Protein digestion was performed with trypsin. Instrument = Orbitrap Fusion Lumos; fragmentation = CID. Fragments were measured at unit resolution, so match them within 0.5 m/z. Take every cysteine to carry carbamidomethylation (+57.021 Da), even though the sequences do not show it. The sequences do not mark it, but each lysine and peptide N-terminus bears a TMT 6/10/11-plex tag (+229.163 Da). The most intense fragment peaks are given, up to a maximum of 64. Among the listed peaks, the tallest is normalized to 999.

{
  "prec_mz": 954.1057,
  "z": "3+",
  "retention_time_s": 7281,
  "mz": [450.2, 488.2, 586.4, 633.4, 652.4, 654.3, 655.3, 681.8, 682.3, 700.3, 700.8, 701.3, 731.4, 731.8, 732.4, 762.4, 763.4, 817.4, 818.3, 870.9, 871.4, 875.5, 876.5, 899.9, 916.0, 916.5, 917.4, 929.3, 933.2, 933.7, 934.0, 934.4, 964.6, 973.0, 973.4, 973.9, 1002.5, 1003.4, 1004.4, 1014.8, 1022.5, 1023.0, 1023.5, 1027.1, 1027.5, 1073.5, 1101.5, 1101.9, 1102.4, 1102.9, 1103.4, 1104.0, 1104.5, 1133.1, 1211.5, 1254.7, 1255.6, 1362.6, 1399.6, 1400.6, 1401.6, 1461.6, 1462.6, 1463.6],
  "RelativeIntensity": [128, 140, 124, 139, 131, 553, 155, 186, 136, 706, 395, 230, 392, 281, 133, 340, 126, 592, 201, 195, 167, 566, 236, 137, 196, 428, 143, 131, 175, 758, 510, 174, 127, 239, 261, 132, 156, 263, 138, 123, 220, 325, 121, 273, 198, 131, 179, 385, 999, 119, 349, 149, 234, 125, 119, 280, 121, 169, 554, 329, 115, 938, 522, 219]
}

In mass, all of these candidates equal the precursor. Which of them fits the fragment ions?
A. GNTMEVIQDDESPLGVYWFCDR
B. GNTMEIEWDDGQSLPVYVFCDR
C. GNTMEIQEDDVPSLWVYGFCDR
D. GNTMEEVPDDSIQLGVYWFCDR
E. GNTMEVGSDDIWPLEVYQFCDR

C
In terms of matched b and y ions, the counts are 7 for A, 7 for B, 14 for C, 4 for D and 4 for E.

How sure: high
Marked peaks:
ion	m/z
y(3)	450.2
y(5)	654.3
y(6)	817.4
y(7)	916.5
y(8)	1102.4
y(11)	1399.6
y(11) 2+	700.3
y(15) 2+	929.3
b(4)	633.4
b(5)	762.4
b(6)	875.5
b(7)	1003.4
b(10)	1362.6
b(11)	1461.6
b(11) 2+	731.4
b(15) 2+	973.4
b(16) 2+	1022.5
b(17) 2+	1104.0
b(14)-H2O 2+	870.9
y(5) iso1	655.3
b(5) iso1	763.4
y(6) iso1	818.3
b(6) iso1	876.5
y(7) iso1	917.4
b(7) iso1	1004.4
y(11) iso1	1400.6
b(11) iso1	1462.6